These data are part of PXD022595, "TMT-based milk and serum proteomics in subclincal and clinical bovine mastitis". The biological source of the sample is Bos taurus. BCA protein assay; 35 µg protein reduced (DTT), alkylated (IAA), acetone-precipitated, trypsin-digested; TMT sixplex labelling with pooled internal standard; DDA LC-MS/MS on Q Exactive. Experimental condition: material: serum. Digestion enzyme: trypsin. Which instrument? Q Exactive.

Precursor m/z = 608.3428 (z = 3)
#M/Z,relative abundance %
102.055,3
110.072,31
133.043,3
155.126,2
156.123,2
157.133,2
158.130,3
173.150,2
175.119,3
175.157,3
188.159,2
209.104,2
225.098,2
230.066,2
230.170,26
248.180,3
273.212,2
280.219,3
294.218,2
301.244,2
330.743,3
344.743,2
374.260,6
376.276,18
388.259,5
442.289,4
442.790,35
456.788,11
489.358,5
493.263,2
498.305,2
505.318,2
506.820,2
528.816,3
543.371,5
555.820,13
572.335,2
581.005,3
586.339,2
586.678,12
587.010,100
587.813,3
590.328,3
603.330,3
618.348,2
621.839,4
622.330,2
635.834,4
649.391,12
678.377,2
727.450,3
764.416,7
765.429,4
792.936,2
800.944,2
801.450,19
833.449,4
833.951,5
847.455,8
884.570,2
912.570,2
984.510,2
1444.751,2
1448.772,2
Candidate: [TMT6plex]-K[TMT6plex]TSHM[Oxidation]DC[Carbamidomethyl]IK[TMT6plex], probability 99%
Formula: C69[13C]12H138N17[15N]3O22S2 | Error: +0.9 ppm | Explained intensity: 55% | Backbone bonds with an ion: 8 of 8 | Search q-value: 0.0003 | Species: Bos taurus | Precursor neutral mass: 1822.007 Da | Order not shown by the fragments: none
Fragment ions: 376.28 = y1; 489.36 = y2; 649.39 = y3; 764.42 = y4; 294.22 = b1++; 344.74 = b2++; 388.26 = b3++; 912.57 = b4; 456.79 = b4++; 587.81 = b6++; 847.46 = y5-CH4SO; 984.51 = y6-CH4SO; 884.57 = a4; 587.01 = precursor-CH4SO+++; 110.07 = imm H; 133.04 = imm C(cam); 230.17 = whole tag